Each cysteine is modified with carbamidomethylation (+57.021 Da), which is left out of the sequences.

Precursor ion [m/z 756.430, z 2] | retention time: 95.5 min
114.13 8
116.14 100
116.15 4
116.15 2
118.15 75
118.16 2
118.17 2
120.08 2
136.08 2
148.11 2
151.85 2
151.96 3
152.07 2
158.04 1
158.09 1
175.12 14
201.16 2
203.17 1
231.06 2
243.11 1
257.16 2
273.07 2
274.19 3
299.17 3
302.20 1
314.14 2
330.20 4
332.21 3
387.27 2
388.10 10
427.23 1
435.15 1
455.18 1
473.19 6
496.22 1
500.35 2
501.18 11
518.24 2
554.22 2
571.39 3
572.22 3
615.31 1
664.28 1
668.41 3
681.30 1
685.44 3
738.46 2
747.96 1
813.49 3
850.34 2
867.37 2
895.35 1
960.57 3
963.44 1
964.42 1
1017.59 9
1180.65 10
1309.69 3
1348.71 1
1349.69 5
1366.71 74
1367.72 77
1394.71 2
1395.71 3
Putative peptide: [Dimethyl:2H(4)]-LGEYGFQNALIVR, 55%; or [Dimethyl:2H(4)]-LGEYGFQNAILVR, 30%
Precursor neutral mass: 1510.845 Da
Marked peaks for the first candidate: 118.15 a1+ | 120.08 imm(F) | 136.08 imm(Y) | 158.09 y1-NH3+ | 175.12 y1+ | 203.17 b2+ | 243.11 QN internal | 257.16 y2-NH3+ | 274.19 y2+ | 299.17 NAL internal | 314.14 QNA internal | 332.21 b3+ | 387.27 y3+ | 427.23 QNAL internal | 496.22 YGFQ internal | 500.35 y4+ | 571.39 y5+ | 668.41 y6-NH3+ | 685.44 y6+ | 813.49 y7+ | 960.57 y8+ | 1017.59 y9+ | 1180.65 y10+ | 1309.69 y11+ | 1348.71 y12-H2O+ | 1349.69 y12-NH3+ | 1366.71 y12+ | 1367.72 y12+ iso1

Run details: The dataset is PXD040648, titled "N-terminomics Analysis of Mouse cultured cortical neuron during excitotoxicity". The analysed material came from Mus musculus. The study asks which neuronal proteins are proteolytically processed during glutamate-induced excitotoxicity, using N-terminomics (TAILS) on cultured mouse cortical neurons. Untreated neurons and neurons treated with 100 µM glutamate, with or without 20 µM calpeptin, for 30 or 240 min were differentially dimethyl-labelled and combined 1:1, in three biological replicates. These runs appear to be fractions of a calpeptin plus glutamate, 240 min, replicate 3 mix. Conditions of this sample: strain: C57BL/6; material: primary cortical neurons (embryonic, 7 days in vitro); medium: neurobasal medium with B27; extract: N-terminal peptide enrichment (TAILS); fraction: fraction 1. Enzymatic digestion was performed using trypsin. Peptides were fragmented with HCD and the spectra were recorded on LTQ Orbitrap.